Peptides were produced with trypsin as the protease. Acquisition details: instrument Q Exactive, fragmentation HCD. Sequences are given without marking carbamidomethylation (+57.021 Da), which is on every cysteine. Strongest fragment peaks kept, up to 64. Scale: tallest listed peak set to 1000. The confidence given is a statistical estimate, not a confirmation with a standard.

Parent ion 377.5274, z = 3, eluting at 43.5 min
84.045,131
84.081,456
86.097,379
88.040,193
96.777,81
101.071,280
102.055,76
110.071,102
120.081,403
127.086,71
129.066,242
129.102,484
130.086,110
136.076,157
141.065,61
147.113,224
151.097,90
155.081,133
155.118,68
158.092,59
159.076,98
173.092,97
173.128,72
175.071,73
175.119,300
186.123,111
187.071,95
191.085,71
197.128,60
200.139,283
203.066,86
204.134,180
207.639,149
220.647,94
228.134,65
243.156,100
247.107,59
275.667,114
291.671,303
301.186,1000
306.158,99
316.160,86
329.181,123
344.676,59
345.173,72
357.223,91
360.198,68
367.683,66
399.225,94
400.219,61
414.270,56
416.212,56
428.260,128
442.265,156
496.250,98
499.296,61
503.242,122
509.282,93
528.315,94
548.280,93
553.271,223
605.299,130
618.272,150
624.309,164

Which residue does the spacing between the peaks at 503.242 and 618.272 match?
The two peaks differ by 115.030; this matches aspartate (D), residue mass 115.027.

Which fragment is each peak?
147.113: y1, 204.134: y2, 301.186: y3, 151.097: y3 2+, 416.212: y4, 503.242: y5, 618.272: y6, 200.139: b2, 329.181: b3, 442.265: b4, 129.102: y1-H2O, 130.086: y1-NH3, 186.123: y2-H2O, 306.158: b6-NH3 2+, 414.270: a4, 84.045: imm E-H2O, 84.081: imm K-NH3, 86.097: imm L/I, 88.040: imm D, 102.055: imm E

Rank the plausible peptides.
AKEIADSDPGK
Posterior probability: 99%